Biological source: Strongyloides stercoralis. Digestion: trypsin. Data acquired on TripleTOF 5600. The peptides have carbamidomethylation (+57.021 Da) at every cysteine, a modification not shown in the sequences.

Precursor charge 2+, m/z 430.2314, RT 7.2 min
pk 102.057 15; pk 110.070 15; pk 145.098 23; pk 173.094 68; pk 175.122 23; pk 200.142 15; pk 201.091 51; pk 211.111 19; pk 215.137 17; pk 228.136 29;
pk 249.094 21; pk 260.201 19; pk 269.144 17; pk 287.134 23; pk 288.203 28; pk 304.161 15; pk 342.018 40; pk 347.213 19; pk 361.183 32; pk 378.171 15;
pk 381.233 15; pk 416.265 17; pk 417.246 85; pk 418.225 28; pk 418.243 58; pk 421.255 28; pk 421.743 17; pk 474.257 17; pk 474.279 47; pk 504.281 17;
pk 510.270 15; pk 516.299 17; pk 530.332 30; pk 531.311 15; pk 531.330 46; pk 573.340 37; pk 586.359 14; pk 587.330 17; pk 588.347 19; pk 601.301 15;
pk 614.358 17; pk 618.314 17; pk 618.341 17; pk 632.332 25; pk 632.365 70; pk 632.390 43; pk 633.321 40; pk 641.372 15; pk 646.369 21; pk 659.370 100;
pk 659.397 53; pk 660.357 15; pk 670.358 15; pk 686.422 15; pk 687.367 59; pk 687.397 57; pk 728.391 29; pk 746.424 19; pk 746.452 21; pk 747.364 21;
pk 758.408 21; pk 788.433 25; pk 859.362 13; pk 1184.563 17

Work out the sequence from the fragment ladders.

For precursor m/z 430.2314 and charge 2+: neutral mass 858.448 Da.

From a start of water plus a proton (19.018), the y ions read from the C-terminal end:
y1 175.122: +156.104 = R
y2 304.161: +129.039 = E
y3 361.183: +57.022 = G
y5 573.340: +212.157 = possibly L/I + V (order not shown)
y6 687.367: +114.027 = N
y7 758.408: +71.041 = A
Beyond the last y ion, up to the whole peptide (MH+): 101.05 = T

From the N-terminus, the b series, with one proton (1.007) as its origin:
b2 173.094: +172.087 = possibly A + T (order not shown)
b3 287.134: +114.040 = N

These singly charged ions give only part of the sequence: TAN[212.157]GER.

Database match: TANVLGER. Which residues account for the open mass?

212.157 = VL (calculated 212.152)
Calculated mass 858.456 Da; observed 858.448 Da.

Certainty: very likely, 90%
Fragment annotation:
- a2, 145.098
- b2, 173.094
- y1, 175.122
- b3, 287.134
- y2, 304.161
- y3, 361.183
- y5, 573.340
- y6-NH3, 670.358
- y6, 687.367
- y7, 758.408